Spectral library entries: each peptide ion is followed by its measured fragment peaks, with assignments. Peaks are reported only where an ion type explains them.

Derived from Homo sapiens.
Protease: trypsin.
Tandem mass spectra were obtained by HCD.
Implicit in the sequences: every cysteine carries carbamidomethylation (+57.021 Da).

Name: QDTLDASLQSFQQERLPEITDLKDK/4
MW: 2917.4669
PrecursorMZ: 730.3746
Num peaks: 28
216.10 154 a2
227.07 117 b2-NH3
244.09 301 b2
244.13 151 y2-H2O
262.14 580 y2
274.10 120 internal-DAS
327.13 158 b3-H2O
328.11 148 b3-NH3
330.16 155 internal-DTL
390.23 474 y3
441.21 260 b4-NH3
503.32 839 y4
555.24 360 b5-H2O
626.28 282 b6-H2O
713.31 980 b7-H2O
719.39 459 y6
784.42 152 y13-NH3++
792.94 117 y13++
832.48 136 y7
848.45 309 y14-NH3++
856.97 342 y14++
930.50 254 y15++
931.00 469 y15++ 13C
965.00 119 y16-H2O++
974.01 999 y16++
1029.53 522 y17-NH3++
1038.04 358 y17++
1058.58 419 y9
Assignment confidence: 99%

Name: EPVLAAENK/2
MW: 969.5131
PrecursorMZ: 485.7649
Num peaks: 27
115.09 66 internal-AA-CO
129.10 281 y1-H2O
130.09 58 y1-NH3
143.08 98 internal-AA
147.11 117 y1
169.13 81 internal-PV-CO
185.13 45 internal-LA
185.17 185 internal-VL-CO
197.13 197 internal-PV
199.11 73 a2
201.09 57 internal-AE
209.09 369 b2-H2O
213.16 81 internal-VL
243.15 29 y2-H2O
244.13 98 y2-NH3
261.16 480 y2
272.12 67 internal-AAE
308.16 96 b3-H2O
315.13 28 internal-AEN
373.17 88 y3-NH3
390.20 108 y3
421.24 185 y8++
461.24 562 y4
492.28 64 b5-H2O
532.27 999 y5
645.36 569 y6
744.43 243 y7
Assignment confidence: 99%

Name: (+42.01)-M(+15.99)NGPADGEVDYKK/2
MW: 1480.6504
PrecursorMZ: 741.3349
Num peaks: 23
127.09 42 internal-GP-CO
129.10 288 y1-H2O
130.09 81 y1-NH3
136.08 63 imm(Y)
147.11 94 y1
155.08 76 internal-GP
162.06 83 a1
172.07 63 internal-NG
190.05 999 b1
275.21 86 y2
297.12 103 b3-CH4SO
304.10 147 b2
341.14 92 internal-GPAD
361.12 404 b3
438.27 139 y3
553.30 155 y4
652.36 90 y5
838.44 544 y7
953.46 346 y8
1121.55 440 y10
1178.56 307 y11
1275.59 129 y12-NH3
1292.63 102 y12
Assignment confidence: 99%